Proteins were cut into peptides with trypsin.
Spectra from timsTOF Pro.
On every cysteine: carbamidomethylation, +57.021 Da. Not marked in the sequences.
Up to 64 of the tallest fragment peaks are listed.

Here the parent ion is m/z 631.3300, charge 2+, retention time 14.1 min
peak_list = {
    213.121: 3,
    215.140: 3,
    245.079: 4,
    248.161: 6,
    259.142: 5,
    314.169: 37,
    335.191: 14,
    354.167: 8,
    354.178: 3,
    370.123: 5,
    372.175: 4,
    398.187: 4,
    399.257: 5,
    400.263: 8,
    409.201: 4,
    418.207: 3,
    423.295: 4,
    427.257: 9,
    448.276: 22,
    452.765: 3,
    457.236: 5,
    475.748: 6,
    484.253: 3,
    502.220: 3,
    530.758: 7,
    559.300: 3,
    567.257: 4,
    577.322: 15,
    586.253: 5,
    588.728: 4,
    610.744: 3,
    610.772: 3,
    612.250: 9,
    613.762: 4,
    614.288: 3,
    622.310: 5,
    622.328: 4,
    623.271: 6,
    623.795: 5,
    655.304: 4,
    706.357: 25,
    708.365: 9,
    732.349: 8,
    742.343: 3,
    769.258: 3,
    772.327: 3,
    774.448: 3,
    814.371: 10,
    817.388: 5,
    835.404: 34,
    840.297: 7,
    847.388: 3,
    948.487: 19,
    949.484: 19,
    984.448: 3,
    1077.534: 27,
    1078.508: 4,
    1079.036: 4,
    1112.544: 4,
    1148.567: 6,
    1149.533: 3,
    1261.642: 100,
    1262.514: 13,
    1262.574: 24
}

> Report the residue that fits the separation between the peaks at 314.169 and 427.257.
Peak-to-peak difference 113.088; matches leucine or isoleucine (L/I), residue mass 113.084.

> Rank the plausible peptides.
IAELEEEISTK
ID confidence: firm, 99%
Alternatives: none

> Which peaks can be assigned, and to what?
248.161 [y(2)], 335.191 [y(3)], 448.276 [y(4)], 577.322 [y(5)], 706.357 [y(6)], 835.404 [y(7)], 418.207 [y(7)^2+], 948.487 [y(8)], 1077.534 [y(9)], 1148.567 [y(10)], 314.169 [b(3)], 427.257 [b(4)], 814.371 [b(7)], 559.300 [y(5)-18], 817.388 [y(7)-18], 409.201 [y(7)-18^2+], 530.758 [y(9)-17^2+], 399.257 [a(4)], 622.328 [prec-18^2+], 354.167 [int(ELE-18)], 372.175 [int(ELE)], 949.484 [y(8) 13C]

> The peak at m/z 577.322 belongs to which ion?
m/z 577.322 is labelled y(5), which refers to the last 5 residues (EISTK), charge 1+.